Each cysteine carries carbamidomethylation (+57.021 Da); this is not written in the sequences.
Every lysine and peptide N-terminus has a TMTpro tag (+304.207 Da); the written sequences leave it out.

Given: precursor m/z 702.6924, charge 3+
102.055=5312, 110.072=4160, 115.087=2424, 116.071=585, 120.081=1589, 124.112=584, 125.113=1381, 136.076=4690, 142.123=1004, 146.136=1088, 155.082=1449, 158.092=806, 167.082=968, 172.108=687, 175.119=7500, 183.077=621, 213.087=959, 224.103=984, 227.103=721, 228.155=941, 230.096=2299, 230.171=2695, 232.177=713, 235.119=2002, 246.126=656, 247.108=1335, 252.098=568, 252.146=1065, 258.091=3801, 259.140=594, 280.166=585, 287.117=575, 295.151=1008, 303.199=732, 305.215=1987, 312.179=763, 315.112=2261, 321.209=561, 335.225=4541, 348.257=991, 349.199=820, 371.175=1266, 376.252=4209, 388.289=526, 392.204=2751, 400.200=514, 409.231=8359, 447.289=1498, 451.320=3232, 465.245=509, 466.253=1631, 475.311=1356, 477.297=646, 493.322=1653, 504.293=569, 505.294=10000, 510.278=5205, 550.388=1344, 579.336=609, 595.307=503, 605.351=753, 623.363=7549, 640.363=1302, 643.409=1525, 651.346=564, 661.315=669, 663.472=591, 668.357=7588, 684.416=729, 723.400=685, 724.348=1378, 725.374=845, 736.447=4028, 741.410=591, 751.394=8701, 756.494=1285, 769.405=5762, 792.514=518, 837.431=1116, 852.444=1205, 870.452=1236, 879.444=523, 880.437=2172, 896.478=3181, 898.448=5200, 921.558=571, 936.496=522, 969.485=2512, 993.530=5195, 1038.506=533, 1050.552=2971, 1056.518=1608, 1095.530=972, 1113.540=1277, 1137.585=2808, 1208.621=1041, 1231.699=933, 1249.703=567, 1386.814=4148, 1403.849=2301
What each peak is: y1 +R at 175.119 | y2 +H at 312.179 | y3 +P at 409.231 | y4 +T at 510.278 | y5 +L at 623.363 | y6 +I at 736.447 | y7 +C at 896.478 | y8 +P at 993.530 | y9 +G at 1050.552 | y10 +S at 1137.585 | y11 +A at 1208.621 | b1 +A at 376.252 | b2 +E at 505.294 | b3 +Y at 668.357 | b4 +T at 769.405 | b5 +E at 898.448 | b6 +A at 969.485 | b7 +S at 1056.518 | b8 +G at 1113.540 | y1-NH3 at 158.092 | y2-NH3 at 295.151 | y3-NH3 at 392.204 | y5-H2O at 605.351 | y7-NH3 at 879.444 | b4-H2O at 751.394 | b5-H2O at 880.437 | b7-H2O at 1038.506 | b8-H2O at 1095.530 | a1 at 348.257 | a2 at 477.297 | a3 at 640.363 | a4 at 741.410 | a5 at 870.452 | internal-GP at 155.082 | internal-PC-CO at 230.096 | internal-PH at 235.119 | internal-PC at 258.091 | internal-GPC at 315.112 | internal-PCI at 371.175 | imm(E) at 102.055 | imm(H) at 110.072 | imm(Y) at 136.076 | cleaved tag at 305.215
Candidate: AEYTEASGPCILTPHR
Estimated confidence: 99%
Modified residues: only the fixed ones
Molecular formula: C85[13C]7H145N23[15N]2O29S
Monoisotopic mass: 2105.0536 Da
Precursor mass error: +0.8 ppm
Intensity explained: 68%
From protein: 2-aminoethanethiol dioxygenase (ADO, Q96SZ5)
Location: 174-189
Species: Homo sapiens
Measured neutral mass: 2105.055 Da

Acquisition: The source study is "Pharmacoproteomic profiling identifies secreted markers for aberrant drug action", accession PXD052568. Biological source: Homo sapiens. Sample conditions: strain: HepaRG. Protein cleavage by trypsin.